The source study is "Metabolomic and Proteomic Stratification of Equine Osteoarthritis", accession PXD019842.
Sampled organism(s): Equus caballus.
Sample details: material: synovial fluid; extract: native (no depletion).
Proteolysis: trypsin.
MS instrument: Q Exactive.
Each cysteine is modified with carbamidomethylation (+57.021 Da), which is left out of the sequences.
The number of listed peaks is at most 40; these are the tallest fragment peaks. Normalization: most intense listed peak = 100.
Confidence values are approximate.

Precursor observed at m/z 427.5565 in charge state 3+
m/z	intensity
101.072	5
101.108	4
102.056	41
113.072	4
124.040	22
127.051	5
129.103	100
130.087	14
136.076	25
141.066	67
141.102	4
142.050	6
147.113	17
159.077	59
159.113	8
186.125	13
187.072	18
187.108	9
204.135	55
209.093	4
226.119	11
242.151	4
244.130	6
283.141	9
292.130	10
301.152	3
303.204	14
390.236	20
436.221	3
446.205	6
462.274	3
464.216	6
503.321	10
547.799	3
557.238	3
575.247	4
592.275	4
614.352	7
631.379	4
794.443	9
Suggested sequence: GEGDKYQLSVGK (confidence 99%)
Chemical formula: C55H89N15O20; Mass error: +5.3 ppm; Cleavages seen: 8 of 11; Stretches of unproven order: G1-E2, G3-K5
Fragment matches:
101.072	5	immonium Q
101.108	4	immonium K
102.056	41	immonium E
113.072	4	none
124.040	22	none
127.051	5	none
129.103	100	y1-H2O+
130.087	14	y1-NH3+
136.076	25	immonium Y
141.066	67	none
141.102	4	none
142.050	6	none
147.113	17	y1+
159.077	59	a2+
159.113	8	none
186.125	13	y2-H2O+
187.072	18	b2+
187.108	9	y2-NH3+
204.135	55	y2+
209.093	4	none
226.119	11	none
242.151	4	internal-QL
244.130	6	internal-DK
283.141	9	none
292.130	10	internal-YQ
301.152	3	internal-GDK
303.204	14	y3+
390.236	20	y4+
436.221	3	none
446.205	6	none
462.274	3	none
464.216	6	internal-GDKY
503.321	10	y5+
547.799	3	y10++
557.238	3	none
575.247	4	none
592.275	4	none
614.352	7	y6-NH3+
631.379	4	y6+
794.443	9	y7+